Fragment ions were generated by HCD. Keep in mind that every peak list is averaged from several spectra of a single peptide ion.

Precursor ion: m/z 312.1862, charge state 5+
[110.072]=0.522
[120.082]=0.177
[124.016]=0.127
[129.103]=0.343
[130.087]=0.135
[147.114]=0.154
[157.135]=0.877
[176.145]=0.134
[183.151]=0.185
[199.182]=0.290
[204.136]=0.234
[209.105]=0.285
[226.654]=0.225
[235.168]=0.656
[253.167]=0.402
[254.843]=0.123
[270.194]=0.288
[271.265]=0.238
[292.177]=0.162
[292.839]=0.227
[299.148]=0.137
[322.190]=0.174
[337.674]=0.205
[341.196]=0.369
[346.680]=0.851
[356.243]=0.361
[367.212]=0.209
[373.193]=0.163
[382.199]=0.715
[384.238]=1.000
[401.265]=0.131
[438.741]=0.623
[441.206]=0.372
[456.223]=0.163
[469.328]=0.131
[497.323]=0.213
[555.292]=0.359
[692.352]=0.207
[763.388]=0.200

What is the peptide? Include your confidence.
LRNIAIIAHVDHGK, probability 99%

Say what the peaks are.
110.072 [H immonium] | 129.103 [y1-H2O] | 130.087 [y1-NH3] | 147.114 [y1] | 204.136 [y2] | 209.105 [int(AH)] | 253.167 [b2-NH3] | 270.194 [b2] | 322.190 [int(IAH)] | 337.674 [y6-H2O++] | 341.196 [y3] | 346.680 [y6++] | 356.243 [a3] | 367.212 [b3-NH3] | 373.193 [y7-H2O++] | 382.199 [y7++] | 384.238 [b3] | 438.741 [y8++] | 456.223 [y4] | 469.328 [a4] | 497.323 [b4] | 555.292 [y5] | 692.352 [y6] | 763.388 [y7]